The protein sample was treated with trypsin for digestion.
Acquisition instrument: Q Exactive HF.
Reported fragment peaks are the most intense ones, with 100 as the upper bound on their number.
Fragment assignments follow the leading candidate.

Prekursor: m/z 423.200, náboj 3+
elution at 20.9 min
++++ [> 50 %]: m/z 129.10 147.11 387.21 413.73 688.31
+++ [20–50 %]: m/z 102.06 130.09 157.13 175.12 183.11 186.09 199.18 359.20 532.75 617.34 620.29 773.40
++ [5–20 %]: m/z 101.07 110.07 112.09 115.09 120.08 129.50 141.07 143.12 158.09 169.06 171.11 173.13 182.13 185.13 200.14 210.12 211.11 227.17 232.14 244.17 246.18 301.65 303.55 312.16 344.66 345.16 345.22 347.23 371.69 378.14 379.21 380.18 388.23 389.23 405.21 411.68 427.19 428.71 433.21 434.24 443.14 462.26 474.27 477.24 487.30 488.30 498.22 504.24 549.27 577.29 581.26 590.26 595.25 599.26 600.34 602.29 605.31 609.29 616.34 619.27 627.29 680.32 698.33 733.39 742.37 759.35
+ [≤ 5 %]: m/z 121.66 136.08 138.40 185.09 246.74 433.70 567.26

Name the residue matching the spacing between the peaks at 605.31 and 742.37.
A residue mass of 137.06, that of histidine (H), matches the observed gap of 137.06.

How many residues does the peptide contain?
11 amino acid residues.

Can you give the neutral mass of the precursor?
1266.578 Da, calculated as (m/z − 1.00728) × 3.

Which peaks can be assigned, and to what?
175.12: y1 +R
232.14: y2 +G
345.22: y3 +L
474.27: y4 +E
605.31: y5 +M
742.37: y6 +H
371.69: y6^2
428.71: y7^2 +N
477.24: y8^2 +P
186.09: b2 +AN
532.75: y9-18^2
590.26: y10-17^2
169.06: b2-17
158.09: a2
102.06: Imm-E
110.07: Imm-H
112.09: Imm-R-17

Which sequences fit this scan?
  ANEPNHMELGR 0.99

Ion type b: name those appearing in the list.
b2.

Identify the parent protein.
Vacuolar protein sorting-associated protein 18 homolog (VPS18, A6QR33), residues 84 to 94.

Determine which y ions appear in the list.
y1, y2, y3, y4, y5, y6, y7 and y8.